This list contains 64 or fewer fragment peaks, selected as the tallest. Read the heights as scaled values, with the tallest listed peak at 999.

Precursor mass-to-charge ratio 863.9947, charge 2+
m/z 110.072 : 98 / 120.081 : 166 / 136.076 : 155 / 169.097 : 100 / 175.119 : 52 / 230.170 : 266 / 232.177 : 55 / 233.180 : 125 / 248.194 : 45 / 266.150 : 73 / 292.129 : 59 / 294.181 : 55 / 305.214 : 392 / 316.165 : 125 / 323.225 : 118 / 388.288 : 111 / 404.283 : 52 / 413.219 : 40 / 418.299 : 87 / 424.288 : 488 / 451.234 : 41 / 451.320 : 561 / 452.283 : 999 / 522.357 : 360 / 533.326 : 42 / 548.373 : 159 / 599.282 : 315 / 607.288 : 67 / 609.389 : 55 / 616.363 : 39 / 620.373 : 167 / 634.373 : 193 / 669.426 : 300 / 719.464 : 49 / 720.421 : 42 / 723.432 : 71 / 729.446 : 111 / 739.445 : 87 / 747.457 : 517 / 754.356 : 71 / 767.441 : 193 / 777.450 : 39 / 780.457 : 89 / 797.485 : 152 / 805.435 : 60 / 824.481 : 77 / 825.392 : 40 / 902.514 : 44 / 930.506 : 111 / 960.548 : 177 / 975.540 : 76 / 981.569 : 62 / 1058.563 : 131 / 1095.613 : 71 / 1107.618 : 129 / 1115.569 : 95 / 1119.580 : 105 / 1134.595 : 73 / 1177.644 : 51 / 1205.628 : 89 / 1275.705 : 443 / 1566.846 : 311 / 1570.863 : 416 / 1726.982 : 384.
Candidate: (tmtpro)-FPAFYQFAK(tmtpro) (99%)
PTMs: a TMTpro tag on the N-terminus and a TMTpro tag on K9; Formula: C74[13C]14H125N13[15N]4O18; Error: +0.5 ppm; Intensity explained: 59%; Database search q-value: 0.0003; Source protein: Glucose-induced degradation protein 4 homolog (GID4, A0A9F3QSS4)
Explained peaks:
ion	m/z
imm F	120.081
imm Y	136.076
int PA	169.097
int YQ	292.129
intact tag	305.214
int PAF	316.165
a(1)	424.288
y(1)	451.320
b(1)	452.283
y(2)	522.357
int PAFYQ	607.288
b(3)	620.373
y(3)	669.426
a(4)	739.445
int PAFYQF	754.356
b(4)	767.441
y(4)-NH3	780.457
y(4)	797.485
a(5)	902.514
b(5)	930.506
y(5)	960.548
b(6)	1058.563
y(6)	1107.618
a(7)	1177.644
b(7)	1205.628
y(8)	1275.705
p	1726.982

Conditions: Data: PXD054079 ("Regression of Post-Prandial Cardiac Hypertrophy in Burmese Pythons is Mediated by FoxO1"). Origin (species): Python bivittatus. Sample details: material: heart ventricle tissue; mixed: pooled feeding timepoints (TMT multiplex). The peptides come from proteins digested with trypsin. Spectra were acquired on Q Exactive HF-X. Note that fragments of known charge are reported as if singly charged.